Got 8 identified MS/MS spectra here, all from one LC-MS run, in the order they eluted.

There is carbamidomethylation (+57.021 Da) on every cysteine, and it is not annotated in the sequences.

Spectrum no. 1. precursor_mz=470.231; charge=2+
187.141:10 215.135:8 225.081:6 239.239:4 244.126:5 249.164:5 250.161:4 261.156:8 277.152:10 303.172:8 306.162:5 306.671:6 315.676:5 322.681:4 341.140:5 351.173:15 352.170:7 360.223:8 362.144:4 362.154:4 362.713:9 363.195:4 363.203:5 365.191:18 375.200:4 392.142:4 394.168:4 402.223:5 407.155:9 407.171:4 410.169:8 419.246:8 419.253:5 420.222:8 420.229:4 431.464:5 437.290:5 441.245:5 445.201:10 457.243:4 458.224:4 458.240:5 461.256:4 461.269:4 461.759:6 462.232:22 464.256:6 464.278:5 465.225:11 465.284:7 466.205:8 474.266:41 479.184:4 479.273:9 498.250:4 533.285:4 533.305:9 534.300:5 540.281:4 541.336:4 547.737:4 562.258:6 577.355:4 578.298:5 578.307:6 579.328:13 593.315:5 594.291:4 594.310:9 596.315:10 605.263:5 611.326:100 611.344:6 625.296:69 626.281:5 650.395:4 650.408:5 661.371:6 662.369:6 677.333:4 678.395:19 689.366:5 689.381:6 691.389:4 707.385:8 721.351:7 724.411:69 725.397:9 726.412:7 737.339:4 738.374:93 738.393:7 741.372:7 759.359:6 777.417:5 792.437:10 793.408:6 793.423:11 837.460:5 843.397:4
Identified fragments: 363.195 = y3 +STR, 420.222 = y4 +G, 533.305 = y5 +I, 661.371 = y6 +Q, 407.155 = b3 +YDQ, 759.359 = y7-17
Suggested sequence: YDQIGSTR
ID confidence: 90%
PTMs: none
Precursor neutral mass: 938.447 Da
Residues the ladder does not order: Y1-D2, S6-R8

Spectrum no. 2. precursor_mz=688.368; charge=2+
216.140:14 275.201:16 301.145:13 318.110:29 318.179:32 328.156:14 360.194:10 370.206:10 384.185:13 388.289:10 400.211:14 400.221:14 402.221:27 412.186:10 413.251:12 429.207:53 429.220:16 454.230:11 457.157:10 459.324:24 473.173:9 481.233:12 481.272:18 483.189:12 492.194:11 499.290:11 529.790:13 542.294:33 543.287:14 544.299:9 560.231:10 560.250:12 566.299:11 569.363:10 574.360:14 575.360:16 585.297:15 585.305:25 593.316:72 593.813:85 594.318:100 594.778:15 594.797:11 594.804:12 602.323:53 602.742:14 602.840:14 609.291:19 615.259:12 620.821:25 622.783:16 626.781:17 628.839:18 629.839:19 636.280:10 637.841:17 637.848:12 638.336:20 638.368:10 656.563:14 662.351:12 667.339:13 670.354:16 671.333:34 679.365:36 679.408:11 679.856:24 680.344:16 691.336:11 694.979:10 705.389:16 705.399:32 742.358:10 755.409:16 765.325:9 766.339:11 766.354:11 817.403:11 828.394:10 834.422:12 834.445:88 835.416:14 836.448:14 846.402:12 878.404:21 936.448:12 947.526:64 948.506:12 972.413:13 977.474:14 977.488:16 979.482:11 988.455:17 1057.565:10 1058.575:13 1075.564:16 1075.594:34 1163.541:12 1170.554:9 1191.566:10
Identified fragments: 388.289 = y3 +IKK, 459.324 = y4 +A, 574.360 = y5 +D, 705.399 = y6 +M, 834.445 = y7 +E, 947.526 = y8 +I, 1075.594 = y9 +Q, 602.323 = y10^2 +Q, 637.841 = y11^2 +A, 301.145 = b3 +TAQ, 429.207 = b4 +Q, 542.294 = b5 +I, 671.333 = b6 +E, 988.455 = b9 +MDA, 817.403 = y7-17, 1057.565 = y9-18, 1058.575 = y9-17, 529.790 = y9-17^2, 593.316 = y10-18^2, 593.813 = y10-17^2, 628.839 = y11-18^2, 412.186 = b4-17, 679.365 = prec-18^2, 679.856 = prec-17^2, 318.110 = int(MDA), 370.206 = int(QQI), 594.318 = y10-17^2 isotope
Suggested sequence: TAQQIEMDAIKK
ID confidence: 99%
PTMs: none
Precursor neutral mass: 1374.721 Da
Residues the ladder does not order: I10-K12

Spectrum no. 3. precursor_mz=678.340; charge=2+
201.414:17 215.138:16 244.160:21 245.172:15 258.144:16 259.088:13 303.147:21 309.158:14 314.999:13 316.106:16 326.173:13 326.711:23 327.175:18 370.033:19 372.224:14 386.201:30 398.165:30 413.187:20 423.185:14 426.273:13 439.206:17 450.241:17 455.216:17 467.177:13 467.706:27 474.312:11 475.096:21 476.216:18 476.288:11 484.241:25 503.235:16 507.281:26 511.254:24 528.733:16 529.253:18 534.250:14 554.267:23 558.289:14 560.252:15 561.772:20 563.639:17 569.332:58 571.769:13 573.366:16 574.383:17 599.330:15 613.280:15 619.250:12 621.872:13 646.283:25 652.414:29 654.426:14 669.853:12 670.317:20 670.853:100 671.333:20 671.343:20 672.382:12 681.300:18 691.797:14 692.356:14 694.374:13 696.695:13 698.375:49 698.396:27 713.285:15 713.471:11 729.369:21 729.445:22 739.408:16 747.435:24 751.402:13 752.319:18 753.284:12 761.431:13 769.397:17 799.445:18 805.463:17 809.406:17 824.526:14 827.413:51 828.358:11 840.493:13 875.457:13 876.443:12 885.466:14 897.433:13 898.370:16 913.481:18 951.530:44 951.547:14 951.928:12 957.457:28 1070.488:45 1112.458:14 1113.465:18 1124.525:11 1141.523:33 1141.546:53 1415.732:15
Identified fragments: 569.332 = y5, 698.375 = y6 +E, 827.413 = y7 +E, 1070.488 = y9 +NE, 1141.546 = y10 +A, 215.138 = b2 +TL, 529.253 = b5 +ANE, 809.406 = y7-18, 1124.525 = y10-17, 511.254 = b5-18
Suggested sequence: TLANEEEPLDPK
ID confidence: 90%
PTMs: none
Precursor neutral mass: 1354.665 Da
Residues the ladder does not order: T1-L2, N4-E5, P8-K12

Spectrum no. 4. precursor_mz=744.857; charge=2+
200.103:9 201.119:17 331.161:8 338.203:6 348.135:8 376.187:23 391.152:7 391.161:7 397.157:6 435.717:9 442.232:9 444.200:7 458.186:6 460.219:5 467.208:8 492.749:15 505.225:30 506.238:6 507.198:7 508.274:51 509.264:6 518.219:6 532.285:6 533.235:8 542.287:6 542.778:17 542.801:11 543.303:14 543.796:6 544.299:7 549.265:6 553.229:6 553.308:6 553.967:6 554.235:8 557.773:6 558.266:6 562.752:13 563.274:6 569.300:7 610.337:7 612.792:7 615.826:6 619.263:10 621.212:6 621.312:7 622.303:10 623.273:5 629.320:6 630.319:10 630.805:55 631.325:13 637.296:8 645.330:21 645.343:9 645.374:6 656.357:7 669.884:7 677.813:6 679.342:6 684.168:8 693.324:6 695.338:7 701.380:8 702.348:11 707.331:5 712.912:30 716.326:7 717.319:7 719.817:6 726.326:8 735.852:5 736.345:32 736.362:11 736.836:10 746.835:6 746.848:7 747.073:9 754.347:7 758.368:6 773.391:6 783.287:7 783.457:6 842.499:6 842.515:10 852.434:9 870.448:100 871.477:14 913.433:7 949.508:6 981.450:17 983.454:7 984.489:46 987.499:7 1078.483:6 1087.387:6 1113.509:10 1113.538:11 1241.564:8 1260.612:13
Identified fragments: 508.274 = y4, 645.330 = y5 +H, 773.391 = y6 +Q, 870.448 = y7 +P, 984.489 = y8 +N, 492.749 = y8^2, 1113.538 = y9 +E, 1260.612 = y10 +F, 630.805 = y10^2, 376.187 = b3 +DIF, 505.225 = b4 +E, 619.263 = b5 +N, 716.326 = b6 +P, 981.450 = b8 +QH, 1078.483 = b9 +P, 1241.564 = b10 +Y, 852.434 = y7-18, 622.303 = y10-17^2, 735.852 = prec-18^2, 736.345 = prec-17^2, 391.161 = int(FEN)
Suggested sequence: DIFENPQHPYTK
ID confidence: 99%
PTMs: none
Precursor neutral mass: 1487.699 Da
Residues the ladder does not order: D1-I2, T11-K12

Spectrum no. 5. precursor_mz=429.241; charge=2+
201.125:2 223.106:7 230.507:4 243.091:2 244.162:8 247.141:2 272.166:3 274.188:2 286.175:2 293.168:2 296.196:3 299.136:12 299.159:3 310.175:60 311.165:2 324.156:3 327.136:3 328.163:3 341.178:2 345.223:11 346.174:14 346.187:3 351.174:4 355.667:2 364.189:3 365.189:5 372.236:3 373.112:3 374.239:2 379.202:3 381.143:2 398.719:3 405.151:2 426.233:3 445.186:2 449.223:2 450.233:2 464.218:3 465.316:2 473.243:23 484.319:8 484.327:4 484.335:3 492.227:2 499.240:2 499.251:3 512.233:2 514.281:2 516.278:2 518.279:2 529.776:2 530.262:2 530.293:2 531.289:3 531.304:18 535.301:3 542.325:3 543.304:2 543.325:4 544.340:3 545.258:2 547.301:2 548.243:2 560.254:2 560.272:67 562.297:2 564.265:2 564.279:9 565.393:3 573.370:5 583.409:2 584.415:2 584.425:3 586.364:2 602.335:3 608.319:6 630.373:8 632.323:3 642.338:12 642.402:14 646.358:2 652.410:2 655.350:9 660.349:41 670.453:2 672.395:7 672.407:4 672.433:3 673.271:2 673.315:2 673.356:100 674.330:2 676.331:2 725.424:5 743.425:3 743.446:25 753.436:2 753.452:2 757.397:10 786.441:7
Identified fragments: 310.175 = y2 +YK, 473.243 = y3 +Y, 560.272 = y4 +S, 673.356 = y5 +L, 786.441 = y6 +I, 655.350 = y5-18, 530.293 = b5-18, 346.174 = int(LSY-18), 364.189 = int(LSY)
Suggested sequence: AILSYYK
ID confidence: 98%
PTMs: none
Precursor neutral mass: 856.467 Da
Residues the ladder does not order: Y6-K7

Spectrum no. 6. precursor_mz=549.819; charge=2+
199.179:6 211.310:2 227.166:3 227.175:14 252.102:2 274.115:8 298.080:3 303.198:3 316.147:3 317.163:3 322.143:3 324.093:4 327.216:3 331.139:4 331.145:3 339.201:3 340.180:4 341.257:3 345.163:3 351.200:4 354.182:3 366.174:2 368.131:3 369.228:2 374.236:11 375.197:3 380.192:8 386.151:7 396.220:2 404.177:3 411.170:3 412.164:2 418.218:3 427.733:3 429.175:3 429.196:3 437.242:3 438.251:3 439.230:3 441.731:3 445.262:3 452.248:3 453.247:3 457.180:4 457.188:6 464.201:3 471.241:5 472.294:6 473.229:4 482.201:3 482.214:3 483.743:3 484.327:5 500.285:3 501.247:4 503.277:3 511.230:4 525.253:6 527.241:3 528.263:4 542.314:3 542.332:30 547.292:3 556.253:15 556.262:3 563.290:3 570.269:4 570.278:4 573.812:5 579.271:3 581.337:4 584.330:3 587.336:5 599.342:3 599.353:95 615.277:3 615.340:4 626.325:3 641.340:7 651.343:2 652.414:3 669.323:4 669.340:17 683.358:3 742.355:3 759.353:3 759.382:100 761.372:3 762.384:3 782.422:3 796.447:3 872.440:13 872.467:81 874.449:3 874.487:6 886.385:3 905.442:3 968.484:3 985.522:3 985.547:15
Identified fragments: 303.198 = y3 +VGK, 374.236 = y4 +A, 542.332 = y6 +PA, 599.353 = y7 +G, 759.382 = y8 +C, 380.192 = y8^2, 872.467 = y9 +L, 985.547 = y10 +L, 227.175 = b2 +IL, 500.285 = b4 +LC, 796.447 = b8, 742.355 = y8-17, 199.179 = a2, 472.294 = a4, 331.145 = int(LCG), 339.201 = int(PAAV), 386.151 = int(CGPA)
Suggested sequence: ILLCGPAAVGK
ID confidence: 99%
PTMs: only the fixed ones
Precursor neutral mass: 1097.623 Da
Residues the ladder does not order: P6-A7, V9-K11

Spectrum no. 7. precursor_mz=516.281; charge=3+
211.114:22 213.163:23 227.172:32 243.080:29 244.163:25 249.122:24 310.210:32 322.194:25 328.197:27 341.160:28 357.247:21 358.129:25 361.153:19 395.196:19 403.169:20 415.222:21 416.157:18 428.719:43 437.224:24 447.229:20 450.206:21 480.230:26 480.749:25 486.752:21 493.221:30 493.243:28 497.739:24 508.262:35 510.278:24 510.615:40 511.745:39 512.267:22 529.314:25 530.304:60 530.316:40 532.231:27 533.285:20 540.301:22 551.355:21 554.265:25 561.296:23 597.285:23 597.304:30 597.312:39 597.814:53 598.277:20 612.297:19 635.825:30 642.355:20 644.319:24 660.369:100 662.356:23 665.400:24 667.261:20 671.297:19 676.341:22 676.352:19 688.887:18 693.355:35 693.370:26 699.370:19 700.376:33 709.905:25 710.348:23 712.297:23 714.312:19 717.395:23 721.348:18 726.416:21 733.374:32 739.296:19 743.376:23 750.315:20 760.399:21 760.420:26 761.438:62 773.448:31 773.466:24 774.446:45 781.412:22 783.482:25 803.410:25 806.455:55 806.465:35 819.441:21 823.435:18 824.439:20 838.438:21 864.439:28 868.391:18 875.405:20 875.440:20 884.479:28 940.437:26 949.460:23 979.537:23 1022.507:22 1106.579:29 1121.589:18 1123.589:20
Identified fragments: 357.247 = y3 +PIK, 760.420 = y6 +CSR, 875.440 = y7 +D, 1022.507 = y8 +F, 1121.589 = y9 +V, 561.296 = y9^2, 709.905 = y12^2 +IIA, 644.319 = b11^2, 743.376 = y6-17, 635.825 = b11-17^2, 510.278 = prec-18^3, 510.615 = prec-17^3
Suggested sequence: QIIAVFDCSRPIK
ID confidence: 90%
PTMs: only the fixed ones
Precursor neutral mass: 1545.821 Da
Residues the ladder does not order: I2-A4, C8-R10, I12-K13

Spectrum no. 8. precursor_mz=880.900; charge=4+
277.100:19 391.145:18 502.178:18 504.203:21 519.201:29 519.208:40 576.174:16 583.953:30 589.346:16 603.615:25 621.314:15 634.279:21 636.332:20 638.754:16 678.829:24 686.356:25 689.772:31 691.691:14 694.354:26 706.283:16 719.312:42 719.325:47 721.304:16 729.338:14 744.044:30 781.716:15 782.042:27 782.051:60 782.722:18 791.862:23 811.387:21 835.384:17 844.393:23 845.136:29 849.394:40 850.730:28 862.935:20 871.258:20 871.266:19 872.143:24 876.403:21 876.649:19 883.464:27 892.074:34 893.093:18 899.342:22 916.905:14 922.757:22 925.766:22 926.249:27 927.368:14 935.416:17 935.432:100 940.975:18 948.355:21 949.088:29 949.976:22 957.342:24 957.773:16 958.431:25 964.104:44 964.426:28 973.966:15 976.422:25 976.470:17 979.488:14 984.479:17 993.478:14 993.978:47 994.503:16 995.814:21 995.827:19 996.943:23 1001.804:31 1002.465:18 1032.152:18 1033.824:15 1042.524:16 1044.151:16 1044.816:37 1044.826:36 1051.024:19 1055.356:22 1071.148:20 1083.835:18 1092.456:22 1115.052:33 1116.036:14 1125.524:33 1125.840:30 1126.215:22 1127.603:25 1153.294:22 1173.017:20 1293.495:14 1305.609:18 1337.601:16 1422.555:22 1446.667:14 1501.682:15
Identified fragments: 277.100 = y2 +EE, 391.145 = y3 +N, 519.201 = y4 +Q, 719.325 = y6 +SI, 976.422 = y8 +EQ, 1293.495 = y11 +DSD, 1422.555 = y12 +E, 862.935 = b14^2, 949.976 = b16^2 +SS, 993.478 = b17^2 +S, 781.716 = b20^3 +IED, 1337.601 = b23^2 +SDE, 892.074 = b23^3, 1501.682 = b26^2 +QSI, 1044.151 = b27^3 +Q, 502.178 = y4-17, 940.975 = b16-18^2, 984.479 = b17-18^2, 876.403 = prec-18^4, 876.649 = prec-17^4
Suggested sequence: RIHEIDFVDNDKLESSSIEDSDEQSIQNEE
ID confidence: 90%
PTMs: none
Precursor neutral mass: 3519.571 Da
Residues the ladder does not order: R1-E14, S21-D22, S25-I26

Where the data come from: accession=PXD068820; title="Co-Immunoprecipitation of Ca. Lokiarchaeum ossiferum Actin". The sample was obtained from Candidatus Lokiarchaeum ossiferum. The study asks which proteins interact with the archaeal actin homologue (Lokiactin) in the Asgard archaeon Candidatus Lokiarchaeum ossiferum, as part of work on actin-dependent protrusion dynamics and crawling motility. Formaldehyde-crosslinked enrichment cultures were lysed, and Lokiactin complexes were immunoprecipitated with an anti-Lokiactin antibody, with IgG beads as the negative control, in replicate pull-downs. Sample conditions: material: formaldehyde-crosslinked cell lysate; treatment: IgG beads (control); extract: immunoprecipitation, on-bead digest. Enzyme: trypsin. Source instrument: timsTOF HT.